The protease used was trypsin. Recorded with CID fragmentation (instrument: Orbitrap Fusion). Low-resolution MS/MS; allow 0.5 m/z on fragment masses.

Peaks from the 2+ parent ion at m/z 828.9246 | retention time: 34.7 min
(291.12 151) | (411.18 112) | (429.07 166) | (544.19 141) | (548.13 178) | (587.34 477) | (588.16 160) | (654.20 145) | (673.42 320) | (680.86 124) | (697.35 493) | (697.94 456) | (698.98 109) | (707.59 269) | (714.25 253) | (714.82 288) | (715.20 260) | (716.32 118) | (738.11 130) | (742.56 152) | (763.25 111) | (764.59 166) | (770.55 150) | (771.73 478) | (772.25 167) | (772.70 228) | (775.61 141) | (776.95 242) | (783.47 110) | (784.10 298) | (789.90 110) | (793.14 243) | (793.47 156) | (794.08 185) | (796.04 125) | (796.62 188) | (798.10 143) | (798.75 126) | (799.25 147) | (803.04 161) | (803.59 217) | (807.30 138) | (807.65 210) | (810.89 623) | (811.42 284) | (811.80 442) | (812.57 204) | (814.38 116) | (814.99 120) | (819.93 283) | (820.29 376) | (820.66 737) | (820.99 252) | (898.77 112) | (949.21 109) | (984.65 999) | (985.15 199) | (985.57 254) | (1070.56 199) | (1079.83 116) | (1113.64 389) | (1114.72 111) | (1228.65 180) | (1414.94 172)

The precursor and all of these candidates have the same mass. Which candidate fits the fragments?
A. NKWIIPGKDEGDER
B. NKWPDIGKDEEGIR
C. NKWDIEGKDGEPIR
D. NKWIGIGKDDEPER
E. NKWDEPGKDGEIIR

Choose E, NKWDEPGKDGEIIR. b and y ions with a match: 5 for A, 6 for B, 8 for C, 5 for D and 12 for E.

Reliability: high
Ions assigned: 411.18 is b3-H2O, 429.07 is b3, 544.19 is b4, 587.34 is y5, 588.16 is y5 13C, 673.42 is b5, 770.55 is b6, 771.73 is y13^2, 820.29 is parent-H2O^2, 984.65 is y9, 1070.56 is b9, 1113.64 is y10, 1114.72 is y10 13C, 1228.65 is y11, 1414.94 is y12